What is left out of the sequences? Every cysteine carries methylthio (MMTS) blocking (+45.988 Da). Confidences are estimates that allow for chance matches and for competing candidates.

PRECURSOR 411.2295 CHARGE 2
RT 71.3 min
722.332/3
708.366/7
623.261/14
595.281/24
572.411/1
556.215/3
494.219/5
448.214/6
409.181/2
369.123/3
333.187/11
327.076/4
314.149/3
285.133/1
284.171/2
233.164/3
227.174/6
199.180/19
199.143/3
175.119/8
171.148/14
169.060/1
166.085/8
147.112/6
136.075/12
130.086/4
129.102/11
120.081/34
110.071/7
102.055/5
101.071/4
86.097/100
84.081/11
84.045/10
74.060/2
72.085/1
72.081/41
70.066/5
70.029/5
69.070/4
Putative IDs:
#1 ILFDSAR (prob. 99%)
Mods: none | Elemental formula: C37H60N10O11 | Monoisotopic mass: 820.4443 Da | Cleavages seen: 5 of 6 | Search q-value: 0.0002 | Precursor neutral mass: 820.444 Da | Stretches of unproven order: S5-A6
Annotated peaks:
y1: 175.119
y3: 333.187
y4: 448.214
y5: 595.281
y6: 708.366
b2: 227.174
a2: 199.180
imm L/I: 86.097
imm F: 120.081

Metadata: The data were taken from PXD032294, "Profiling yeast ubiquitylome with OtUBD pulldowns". The sample material stems from Saccharomyces cerevisiae. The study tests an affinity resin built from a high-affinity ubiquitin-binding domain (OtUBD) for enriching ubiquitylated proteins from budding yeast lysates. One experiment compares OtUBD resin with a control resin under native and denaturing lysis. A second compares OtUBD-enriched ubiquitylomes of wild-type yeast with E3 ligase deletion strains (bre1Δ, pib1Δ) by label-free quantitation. The sample: material: whole cell lysate, affinity pulldown eluate; medium: YPD; time: mid-exponential phase. The proteins underwent trypsin digestion. Measured on Q Exactive.